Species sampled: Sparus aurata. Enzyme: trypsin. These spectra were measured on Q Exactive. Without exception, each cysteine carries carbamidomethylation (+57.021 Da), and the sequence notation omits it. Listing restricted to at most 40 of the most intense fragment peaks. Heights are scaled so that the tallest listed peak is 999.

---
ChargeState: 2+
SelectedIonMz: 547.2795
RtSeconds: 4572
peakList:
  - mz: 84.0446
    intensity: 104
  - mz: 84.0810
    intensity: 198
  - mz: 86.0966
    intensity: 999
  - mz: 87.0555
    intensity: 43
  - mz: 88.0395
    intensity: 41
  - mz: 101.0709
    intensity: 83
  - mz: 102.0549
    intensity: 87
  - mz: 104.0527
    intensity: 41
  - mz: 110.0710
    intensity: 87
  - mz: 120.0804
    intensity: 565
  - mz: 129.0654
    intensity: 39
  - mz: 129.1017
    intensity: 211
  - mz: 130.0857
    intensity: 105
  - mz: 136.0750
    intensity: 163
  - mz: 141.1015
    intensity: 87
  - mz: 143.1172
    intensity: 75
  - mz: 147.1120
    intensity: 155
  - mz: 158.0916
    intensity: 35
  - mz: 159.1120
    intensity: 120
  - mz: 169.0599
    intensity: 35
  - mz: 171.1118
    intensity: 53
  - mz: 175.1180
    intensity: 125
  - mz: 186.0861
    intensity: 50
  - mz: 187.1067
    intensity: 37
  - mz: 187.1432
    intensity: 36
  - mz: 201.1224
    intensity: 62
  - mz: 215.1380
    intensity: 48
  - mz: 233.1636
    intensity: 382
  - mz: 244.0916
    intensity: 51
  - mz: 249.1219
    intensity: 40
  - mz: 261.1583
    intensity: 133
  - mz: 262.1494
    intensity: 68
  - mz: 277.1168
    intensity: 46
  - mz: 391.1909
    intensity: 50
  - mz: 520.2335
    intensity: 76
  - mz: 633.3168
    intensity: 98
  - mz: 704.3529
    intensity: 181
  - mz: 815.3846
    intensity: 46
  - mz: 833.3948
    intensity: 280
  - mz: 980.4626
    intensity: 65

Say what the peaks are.
84.0446 imm(E-H2O), 86.0966 imm(L/I), 102.0549 imm(E), 120.0804 imm(F), 158.0916 y1-NH3, 175.1180 y1, 233.1636 a2, 249.1219 internal FE-CO, 261.1583 b2, 262.1494 y2, 277.1168 internal FE, 391.1909 y3, 520.2335 y4, 633.3168 y5, 704.3529 y6, 815.3846 y7-H2O, 833.3948 y7, 980.4626 y8

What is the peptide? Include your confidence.
* LFEALEESR, probability 99%

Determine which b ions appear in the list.
b2.

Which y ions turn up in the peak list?
y1, y2, y3, y4, y5, y6, y7 and y8.